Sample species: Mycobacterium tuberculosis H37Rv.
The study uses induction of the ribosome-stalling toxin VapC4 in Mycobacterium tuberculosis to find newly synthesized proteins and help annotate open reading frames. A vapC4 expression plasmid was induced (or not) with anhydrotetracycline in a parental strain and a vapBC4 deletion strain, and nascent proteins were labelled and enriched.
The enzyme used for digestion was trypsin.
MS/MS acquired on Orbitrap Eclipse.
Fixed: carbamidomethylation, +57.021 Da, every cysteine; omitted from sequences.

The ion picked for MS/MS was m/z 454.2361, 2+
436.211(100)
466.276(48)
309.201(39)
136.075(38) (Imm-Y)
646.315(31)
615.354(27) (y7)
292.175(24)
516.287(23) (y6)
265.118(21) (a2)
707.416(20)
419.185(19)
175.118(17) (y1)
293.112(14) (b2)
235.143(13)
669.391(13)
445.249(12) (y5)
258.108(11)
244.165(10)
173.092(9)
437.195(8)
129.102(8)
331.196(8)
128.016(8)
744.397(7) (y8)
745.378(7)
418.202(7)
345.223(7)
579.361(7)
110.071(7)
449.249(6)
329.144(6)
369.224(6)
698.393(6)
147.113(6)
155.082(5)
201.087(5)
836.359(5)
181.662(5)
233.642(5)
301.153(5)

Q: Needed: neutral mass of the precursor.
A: Evaluating 2 × (m/z − 1.00728) gives 906.458 Da.

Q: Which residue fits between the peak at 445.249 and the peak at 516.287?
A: The gap comes to 71.038. The residue that fits is alanine (A), residue mass 71.037.

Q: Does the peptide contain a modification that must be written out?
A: Nope.

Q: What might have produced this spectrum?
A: YEVAGGGVR, probability 99%